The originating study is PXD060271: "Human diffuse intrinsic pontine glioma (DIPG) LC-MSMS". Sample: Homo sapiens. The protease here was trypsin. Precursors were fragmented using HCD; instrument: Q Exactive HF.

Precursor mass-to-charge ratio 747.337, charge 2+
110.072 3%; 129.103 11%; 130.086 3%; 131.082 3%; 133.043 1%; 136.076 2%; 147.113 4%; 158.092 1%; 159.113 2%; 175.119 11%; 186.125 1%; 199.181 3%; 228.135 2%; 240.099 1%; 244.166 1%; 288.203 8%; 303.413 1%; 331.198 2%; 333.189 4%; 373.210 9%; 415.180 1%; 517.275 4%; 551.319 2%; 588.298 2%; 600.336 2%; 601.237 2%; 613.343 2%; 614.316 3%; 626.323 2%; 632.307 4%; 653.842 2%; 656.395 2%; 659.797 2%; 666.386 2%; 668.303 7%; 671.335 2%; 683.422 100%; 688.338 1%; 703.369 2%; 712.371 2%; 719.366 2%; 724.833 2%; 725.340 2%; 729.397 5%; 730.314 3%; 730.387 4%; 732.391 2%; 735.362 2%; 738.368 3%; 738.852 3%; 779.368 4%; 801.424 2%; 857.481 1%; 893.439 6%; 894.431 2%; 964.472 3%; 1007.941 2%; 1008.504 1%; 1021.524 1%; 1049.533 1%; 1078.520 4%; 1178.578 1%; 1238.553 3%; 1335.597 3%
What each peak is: y1-H2O at 129.103, y1-NH3 at 130.086, a1 at 131.082, C(cam) immonium at 133.043, y1 at 147.113, a2 at 228.135, y3 at 373.210, y5 at 588.298, b5 at 601.237, y12-NH3++ at 659.797, y12++ at 668.303, y6 at 735.362, y8 at 893.439, y9 at 964.472, y10 at 1078.520, y11 at 1238.553, y12 at 1335.597
Proposed peptide: [Carbamidomethyl]-TPC[Carbamidomethyl]NAGTFSQPEK
Probability correct: 90%
Competing matches: none
Elemental formula: C62H96N18O23S; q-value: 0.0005; Precursor neutral mass: 1492.659 Da; Stretches of unproven order: G6-T7, S9-Q10, P11-E12